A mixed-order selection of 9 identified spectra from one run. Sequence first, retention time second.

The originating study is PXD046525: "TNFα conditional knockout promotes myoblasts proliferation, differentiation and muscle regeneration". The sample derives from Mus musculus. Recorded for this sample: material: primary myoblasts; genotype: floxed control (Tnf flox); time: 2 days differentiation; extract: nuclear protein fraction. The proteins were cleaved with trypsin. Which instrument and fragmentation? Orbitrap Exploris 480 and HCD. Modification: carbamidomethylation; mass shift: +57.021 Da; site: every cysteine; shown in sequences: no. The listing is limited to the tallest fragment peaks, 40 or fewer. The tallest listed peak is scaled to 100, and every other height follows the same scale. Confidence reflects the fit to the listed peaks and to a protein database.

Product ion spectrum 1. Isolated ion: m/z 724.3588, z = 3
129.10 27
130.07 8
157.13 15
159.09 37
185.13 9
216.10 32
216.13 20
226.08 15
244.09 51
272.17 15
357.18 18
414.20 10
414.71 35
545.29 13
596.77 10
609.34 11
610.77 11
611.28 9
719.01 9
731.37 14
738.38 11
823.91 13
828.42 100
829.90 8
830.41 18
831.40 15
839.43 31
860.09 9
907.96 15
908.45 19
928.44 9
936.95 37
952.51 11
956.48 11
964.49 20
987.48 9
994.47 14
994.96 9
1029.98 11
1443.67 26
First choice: NELGVSKPSDTSQPWCIPR - confident
Marked peaks: 159.09 imm(W) | 216.10 a2 | 216.13 int(SK) | 226.08 b2-H2O | 244.09 b2 | 272.17 y2 | 357.18 b3 | 414.20 b4 | 414.71 y6²⁺ | 545.29 y4 | 731.37 y5 | 828.42 y6 | 829.90 y14²⁺ | 907.96 y16²⁺ | 908.45 y16²⁺ 13C | 956.48 y7 | 964.49 y17²⁺ | 1443.67 y12
Probably mixed in: IADPEHDHTGFLTEYVATR (3+), giving 185.13 b2 | 609.34 y5 | 738.38 y6 | 839.43 y7 | 952.51 y8
Retention time: 48.9 min

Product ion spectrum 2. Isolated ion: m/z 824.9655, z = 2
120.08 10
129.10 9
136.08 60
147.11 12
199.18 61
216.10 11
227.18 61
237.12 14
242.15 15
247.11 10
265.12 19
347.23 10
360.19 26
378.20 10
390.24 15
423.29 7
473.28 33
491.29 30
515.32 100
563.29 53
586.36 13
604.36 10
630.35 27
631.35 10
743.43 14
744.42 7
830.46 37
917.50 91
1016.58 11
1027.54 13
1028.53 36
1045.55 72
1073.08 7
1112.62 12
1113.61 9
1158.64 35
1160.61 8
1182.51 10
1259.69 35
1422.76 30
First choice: LIYTLQSSIDPASLK - confident
Marked peaks: 129.10 y1-H2O | 136.08 imm(Y) | 147.11 y1 | 199.18 a2 | 216.10 int(QS) | 227.18 b2 | 237.12 int(YT-CO) | 242.15 int(LQ) | 247.11 int(YT-H2O) | 265.12 int(YT) | 347.23 y3 | 390.24 b3 | 473.28 b4-H2O | 491.29 b4 | 515.32 y5 | 586.36 b5-H2O | 630.35 y6 | 743.43 y7 | 830.46 y8 | 917.50 y9 | 1027.54 y10-H2O | 1028.53 y10-NH3 | 1045.55 y10 | 1158.64 y11 | 1259.69 y12 | 1422.76 y13
Retention time: 70.8 min

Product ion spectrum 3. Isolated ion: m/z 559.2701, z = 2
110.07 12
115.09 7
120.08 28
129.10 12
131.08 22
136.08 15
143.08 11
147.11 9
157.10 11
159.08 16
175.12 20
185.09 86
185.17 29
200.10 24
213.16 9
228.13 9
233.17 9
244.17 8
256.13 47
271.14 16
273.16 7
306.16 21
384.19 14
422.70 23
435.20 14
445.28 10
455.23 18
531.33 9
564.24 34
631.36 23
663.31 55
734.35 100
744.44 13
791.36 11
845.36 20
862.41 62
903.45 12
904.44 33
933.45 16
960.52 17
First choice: [Acetyl]-AAAQAVEEMR - confident
Marked peaks: 115.09 int(AA-CO) | 143.08 int(AA) | 157.10 a2 | 175.12 y1 | 185.09 b2 | 200.10 int(AQ) | 228.13 a3 | 256.13 b3 | 271.14 int(AAQ) | 306.16 y2 | 384.19 b4 | 422.70 y7-H2O²⁺ | 435.20 y3 | 455.23 b5 | 564.24 y4 | 663.31 y5 | 734.35 y6 | 862.41 y7 | 933.45 y8
Probably mixed in: SADTLWGIQK (2+), giving 147.11 y1 | 159.08 b2 | 445.28 y4 | 631.36 y5 | 744.44 y6 | 960.52 y8
Retention time: 45.6 min

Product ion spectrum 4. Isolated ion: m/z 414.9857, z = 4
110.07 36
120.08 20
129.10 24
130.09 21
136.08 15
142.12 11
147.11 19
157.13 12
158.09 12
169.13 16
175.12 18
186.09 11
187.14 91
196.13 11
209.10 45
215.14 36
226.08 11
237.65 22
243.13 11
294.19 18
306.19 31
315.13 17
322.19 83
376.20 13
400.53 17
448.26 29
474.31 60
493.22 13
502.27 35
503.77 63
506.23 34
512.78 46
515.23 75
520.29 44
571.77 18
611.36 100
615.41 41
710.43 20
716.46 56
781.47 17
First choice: AHLPTIENAVHSVLR - confident
Marked peaks: 110.07 imm(H) | 158.09 y1-NH3 | 175.12 y1 | 186.09 int(NA) | 187.14 int(TI-CO) | 209.10 b2 | 215.14 int(TI) | 243.13 int(IE) | 306.19 y5²⁺ | 315.13 int(ENA) | 322.19 b3 | 448.26 y8²⁺ | 474.31 y4 | 502.27 b5-H2O | 503.77 y9-H2O²⁺ | 512.78 y9²⁺ | 520.29 b5 | 611.36 y5 | 710.43 y6 | 781.47 y7
Retention time: 56.8 min

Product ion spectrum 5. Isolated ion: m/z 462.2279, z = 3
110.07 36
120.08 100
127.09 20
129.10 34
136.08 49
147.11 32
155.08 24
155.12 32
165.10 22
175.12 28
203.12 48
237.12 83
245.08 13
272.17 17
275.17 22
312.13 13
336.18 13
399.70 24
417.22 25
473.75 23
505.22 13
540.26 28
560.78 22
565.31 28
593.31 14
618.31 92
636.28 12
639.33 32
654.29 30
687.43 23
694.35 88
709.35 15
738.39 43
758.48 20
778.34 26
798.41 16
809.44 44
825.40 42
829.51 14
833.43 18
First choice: TYSSHAVVMYAR - confident
Marked peaks: 110.07 imm(H) | 136.08 imm(Y) | 175.12 y1 | 237.12 a2 | 312.13 int(SSH) | 473.75 y8²⁺ | 540.26 y4 | 560.78 y10²⁺ | 639.33 y5 | 738.39 y6 | 809.44 y7
Retention time: 22.0 min

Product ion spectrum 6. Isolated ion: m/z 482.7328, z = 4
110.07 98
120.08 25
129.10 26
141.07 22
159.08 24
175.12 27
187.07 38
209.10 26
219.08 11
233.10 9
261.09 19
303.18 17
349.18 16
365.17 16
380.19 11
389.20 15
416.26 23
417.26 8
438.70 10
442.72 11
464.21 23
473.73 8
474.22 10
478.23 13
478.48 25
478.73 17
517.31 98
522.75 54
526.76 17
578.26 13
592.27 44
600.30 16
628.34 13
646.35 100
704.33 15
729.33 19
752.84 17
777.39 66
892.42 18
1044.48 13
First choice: HASKPSFEPAFHQDSSR - confident
Marked peaks: 110.07 imm(H) | 120.08 imm(F) | 141.07 int(AS-H2O) | 159.08 int(AS) | 175.12 y1 | 209.10 b2 | 349.18 y3 | 365.17 y6²⁺ | 438.70 y7²⁺ | 442.72 b8²⁺ | 464.21 y4 | 474.22 y8²⁺ | 478.23 precursor-H2O⁴⁺ | 478.48 precursor-NH3⁴⁺ | 478.73 precursor-NH3⁴⁺ 13C | 522.75 y9²⁺ | 526.76 b10²⁺ | 578.26 y10-H2O²⁺ | 592.27 y5 | 600.30 b11²⁺ | 729.33 y6 | 752.84 y13²⁺ | 1044.48 y9
Retention time: 14.7 min

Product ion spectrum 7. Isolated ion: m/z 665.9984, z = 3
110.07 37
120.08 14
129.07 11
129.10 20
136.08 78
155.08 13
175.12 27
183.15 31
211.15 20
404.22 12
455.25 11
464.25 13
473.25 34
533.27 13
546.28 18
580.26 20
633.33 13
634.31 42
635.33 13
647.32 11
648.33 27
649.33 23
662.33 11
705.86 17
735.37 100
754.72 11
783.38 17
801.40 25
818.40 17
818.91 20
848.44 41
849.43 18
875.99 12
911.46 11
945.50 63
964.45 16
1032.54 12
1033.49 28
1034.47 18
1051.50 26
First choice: YQHLSTAYSPITTETQR - confident
Marked peaks: 110.07 imm(H) | 136.08 imm(Y) | 175.12 y1 | 183.15 int(PI-CO) | 211.15 int(PI) | 404.22 y3 | 464.25 y8-H2O²⁺ | 473.25 y8²⁺ | 533.27 y4 | 634.31 y5 | 735.37 y6 | 783.38 b7-H2O | 801.40 b7 | 848.44 y7 | 945.50 y8 | 964.45 b8 | 1032.54 y9 | 1033.49 b9-H2O | 1034.47 b9-NH3 | 1051.50 b9
Retention time: 33.1 min

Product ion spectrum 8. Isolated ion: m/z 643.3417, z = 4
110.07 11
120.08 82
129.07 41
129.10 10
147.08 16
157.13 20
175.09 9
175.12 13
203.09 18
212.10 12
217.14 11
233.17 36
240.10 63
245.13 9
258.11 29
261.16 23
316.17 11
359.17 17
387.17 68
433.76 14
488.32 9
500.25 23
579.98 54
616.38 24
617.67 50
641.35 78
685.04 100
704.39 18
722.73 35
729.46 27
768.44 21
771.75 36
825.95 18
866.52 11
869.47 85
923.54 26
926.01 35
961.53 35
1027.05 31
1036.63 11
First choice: EQFLMAISDKDQQLGHLQSLLR - confident
Marked peaks: 110.07 imm(H) | 120.08 imm(F) | 175.09 int(MA-CO) | 175.12 y1 | 203.09 int(MA) | 217.14 int(LM-CO) | 233.17 int(FL-CO) | 240.10 b2-H2O | 245.13 int(LM) | 258.11 b2 | 261.16 int(FL) | 316.17 int(LMA) | 387.17 b3-H2O | 433.76 y7²⁺ | 488.32 y4 | 500.25 b4-H2O | 579.98 y15³⁺ | 616.38 y5 | 617.67 y16³⁺ | 641.35 y17³⁺ | 685.04 y18³⁺ | 704.39 y12²⁺ | 722.73 y19³⁺ | 729.46 y6 | 768.44 y13²⁺ | 771.75 y20³⁺ | 825.95 y14²⁺ | 866.52 y7 | 869.47 y15²⁺ | 923.54 y8 | 926.01 y16²⁺ | 961.53 y17²⁺ | 1027.05 y18²⁺ | 1036.63 y9
Retention time: 79.0 min

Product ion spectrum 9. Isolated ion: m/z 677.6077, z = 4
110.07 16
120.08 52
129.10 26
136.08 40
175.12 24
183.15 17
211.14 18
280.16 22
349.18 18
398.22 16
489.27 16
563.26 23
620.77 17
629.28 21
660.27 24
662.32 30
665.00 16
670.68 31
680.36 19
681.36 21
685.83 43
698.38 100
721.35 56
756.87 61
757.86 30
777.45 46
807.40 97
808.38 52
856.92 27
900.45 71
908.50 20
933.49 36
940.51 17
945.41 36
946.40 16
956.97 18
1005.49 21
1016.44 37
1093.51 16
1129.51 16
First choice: KQPSGTVPLSVTAALQLAHSQEDSSR - confident
Marked peaks: 110.07 imm(H) | 120.08 b2-H2O²⁺ | 175.12 y1 | 183.15 int(PL-CO) | 211.14 int(PL) | 349.18 y3 | 398.22 b8²⁺ | 489.27 b10-H2O²⁺ | 620.77 y11-NH3²⁺ | 629.28 y11²⁺ | 670.68 y19³⁺ | 680.36 b7-H2O | 681.36 b7-NH3 | 685.83 y12²⁺ | 698.38 b7 | 721.35 y13²⁺ | 756.87 y14²⁺ | 807.40 y15²⁺ | 856.92 y16²⁺ | 900.45 y17²⁺ | 945.41 y8 | 956.97 y18²⁺ | 1016.44 y9 | 1129.51 y10
Retention time: 65.8 min